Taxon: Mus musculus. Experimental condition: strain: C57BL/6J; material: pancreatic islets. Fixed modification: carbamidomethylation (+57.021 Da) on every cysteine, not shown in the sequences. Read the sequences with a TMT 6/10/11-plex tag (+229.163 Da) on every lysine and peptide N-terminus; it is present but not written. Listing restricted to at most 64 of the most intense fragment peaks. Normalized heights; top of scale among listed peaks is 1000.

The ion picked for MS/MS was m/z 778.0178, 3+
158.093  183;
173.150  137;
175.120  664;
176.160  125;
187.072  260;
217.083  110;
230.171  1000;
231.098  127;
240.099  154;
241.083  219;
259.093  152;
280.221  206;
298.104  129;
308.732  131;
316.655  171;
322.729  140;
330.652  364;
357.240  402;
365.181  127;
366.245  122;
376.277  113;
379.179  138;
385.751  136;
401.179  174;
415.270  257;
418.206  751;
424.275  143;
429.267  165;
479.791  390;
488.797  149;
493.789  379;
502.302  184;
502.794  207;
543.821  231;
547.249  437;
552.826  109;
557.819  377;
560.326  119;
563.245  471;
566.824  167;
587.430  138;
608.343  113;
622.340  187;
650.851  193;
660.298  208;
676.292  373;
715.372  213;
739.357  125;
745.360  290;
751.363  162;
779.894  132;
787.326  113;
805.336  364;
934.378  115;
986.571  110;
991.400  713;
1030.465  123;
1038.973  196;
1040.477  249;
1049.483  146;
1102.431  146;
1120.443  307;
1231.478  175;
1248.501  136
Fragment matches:
ion	m/z
y1	175.120
y4	418.206
y5	547.249
y6	676.292
y7	805.336
y8	934.378
y9	991.400
y10	1120.443
y11	1248.501
b1	587.430
b2^2	322.729
y1-NH3	158.093
y4-NH3	401.179
y7-H2O	787.326
y10-H2O	1102.431
y11-NH3	1231.478
b3-H3PO4^2	357.240
b4-H3PO4^2	385.751
b5-H3PO4^2	429.267
b6-H3PO4	986.571
b6-H3PO4^2	493.789
b7-H3PO4^2	557.819
b8-H3PO4^2	622.340
b9-H3PO4^2	650.851
b10-H3PO4^2	715.372
b11-H3PO4^2	779.894
prec-H3PO4^3	745.360
int. EG	187.072
int. SE	217.083
int. EE-CO	231.098
int. EE-H2O	241.083
int. EE	259.093
tag ion	230.171
Best hit: KGS(+79.97)GSEQEGEEEEGGER
Confidence in the match: probable, 85%
Alternative assignments: KGSGS(+79.97)EQEGEEEEGGER (unlikely, 10%)
The fragments leave the site open.
Modified residues: phosphorylation on S3; Chemical formula: C84[13C]8H149N24[15N]2O42P; Calculated mass: 2331.0269 Da; Share of listed intensity explained: 62%; Cleavages seen: 11 of 16; From protein: RNA polymerase-associated protein CTR9 homolog (Ctr9, Q62018)